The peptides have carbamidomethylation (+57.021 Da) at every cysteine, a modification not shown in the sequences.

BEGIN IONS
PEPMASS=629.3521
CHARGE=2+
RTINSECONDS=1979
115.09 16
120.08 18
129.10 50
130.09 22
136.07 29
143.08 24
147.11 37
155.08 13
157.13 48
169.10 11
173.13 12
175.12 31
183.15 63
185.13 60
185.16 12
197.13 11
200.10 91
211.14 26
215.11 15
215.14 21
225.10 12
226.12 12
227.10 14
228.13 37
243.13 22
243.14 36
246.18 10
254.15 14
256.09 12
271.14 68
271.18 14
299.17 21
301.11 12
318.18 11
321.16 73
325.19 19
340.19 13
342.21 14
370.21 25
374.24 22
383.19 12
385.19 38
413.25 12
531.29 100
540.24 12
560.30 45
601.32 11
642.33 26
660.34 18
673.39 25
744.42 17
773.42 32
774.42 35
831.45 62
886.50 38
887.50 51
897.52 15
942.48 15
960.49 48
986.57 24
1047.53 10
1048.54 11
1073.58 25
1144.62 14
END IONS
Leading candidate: IAIESAIGENIK
Match probability: 99%
Not ruled out: none close
Mods: none | Chemical formula: C55H96N14O19 | Monoisotopic mass: 1256.6976 Da | Intensity explained: 28% | From protein: Glutamine--tRNA ligase (Fjoh_1012, A5FL79) | Residues: 585-596 | Organism: Flavobacterium johnsoniae | Precursor neutral mass: 1256.690 Da | Residues whose order the peaks leave open: G8-E9, N10-I11
Fragment assignments:
y1-H2O 129.10
y1-NH3 130.09
y1 147.11
a2 157.13
b2 185.13
internal GEN 301.11
y3 374.24
y5 560.30
y6 673.39
y7 744.42
y8 831.45
y9-H2O 942.48
y9 960.49
y10 1073.58
y11 1144.62

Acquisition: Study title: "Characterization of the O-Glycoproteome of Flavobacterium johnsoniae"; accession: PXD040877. The sample material stems from Flavobacterium johnsoniae UW101. Recorded for this sample: strain: UW101; material: soluble fraction; extract: SDS-PAGE gel bands, trypsin digest. The sample was digested using trypsin. Source instrument: Orbitrap Fusion Lumos.